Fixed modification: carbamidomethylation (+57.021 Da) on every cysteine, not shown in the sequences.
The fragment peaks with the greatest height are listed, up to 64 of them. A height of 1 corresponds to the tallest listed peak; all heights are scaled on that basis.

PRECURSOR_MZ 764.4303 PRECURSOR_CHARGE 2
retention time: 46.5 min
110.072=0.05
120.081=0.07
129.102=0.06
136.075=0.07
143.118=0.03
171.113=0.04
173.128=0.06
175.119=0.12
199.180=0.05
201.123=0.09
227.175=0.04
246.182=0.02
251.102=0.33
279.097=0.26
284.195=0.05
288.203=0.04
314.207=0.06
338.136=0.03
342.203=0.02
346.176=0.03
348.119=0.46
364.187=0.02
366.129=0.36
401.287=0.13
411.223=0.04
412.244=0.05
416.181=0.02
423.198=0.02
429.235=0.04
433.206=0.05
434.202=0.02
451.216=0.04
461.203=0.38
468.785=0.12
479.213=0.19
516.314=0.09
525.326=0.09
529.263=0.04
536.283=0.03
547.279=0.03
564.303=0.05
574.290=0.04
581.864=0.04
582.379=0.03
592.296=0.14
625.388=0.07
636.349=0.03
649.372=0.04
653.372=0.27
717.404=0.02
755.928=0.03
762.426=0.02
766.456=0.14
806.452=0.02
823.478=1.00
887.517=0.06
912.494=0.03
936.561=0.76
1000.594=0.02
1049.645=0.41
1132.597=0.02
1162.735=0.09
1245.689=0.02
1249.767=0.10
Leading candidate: DYSLLLGIHDIIR, very high, 99%
Mods: none; Formula: C70H114N18O20; Monoisotopic mass: 1526.8457 Da; Explained intensity: 88%; Protein match: Phosphatidylinositol 5-phosphate 4-kinase type-2 gamma (PIP4K2C, Q8TBX8); Residues: 280-292; Species: Homo sapiens
Peak identities: 110.072 immonium H, 136.075 immonium Y, 143.118 int LG-CO, 171.113 int LG, 175.119 y1, 199.180 int LL-CO, 227.175 int LL, 251.102 a2, 279.097 b2, 284.195 int LLG, 288.203 y2, 314.207 int SLL, 338.136 a3, 342.203 int DII, 346.176 int YSL-H2O, 348.119 b3-H2O, 364.187 int YSL, 366.129 b3, 401.287 y3, 412.244 y7^2, 423.198 int GIHD, 451.216 a4, 461.203 b4-H2O, 468.785 y8^2, 479.213 b4, 516.314 y4, 525.326 y9^2, 564.303 a5, 574.290 b5-H2O, 581.864 y10^2, 592.296 b5, 625.388 y11^2, 636.349 y5-NH3, 653.372 y5, 766.456 y6, 806.452 y7-NH3, 823.478 y7, 936.561 y8, 1049.645 y9, 1162.735 y10, 1249.767 y11
Likely also present: SLAQELGLGCVLIR, 2+, precursor 764.93. Ions: 201.123 b2, 529.263 b5, 717.404 y6, 887.517 y8, 1000.594 y9

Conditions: Organism(s): Homo sapiens. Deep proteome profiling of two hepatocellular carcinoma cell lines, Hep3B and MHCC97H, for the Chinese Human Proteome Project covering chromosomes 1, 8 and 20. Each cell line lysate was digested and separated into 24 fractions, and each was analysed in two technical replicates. The sample: run type: fraction series; strain: Hep3B; material: cells; health: hepatocellular carcinoma; method: Q Exactive, data-dependent LC-MS/MS; fraction: fraction 15. Fragmentation mode: HCD.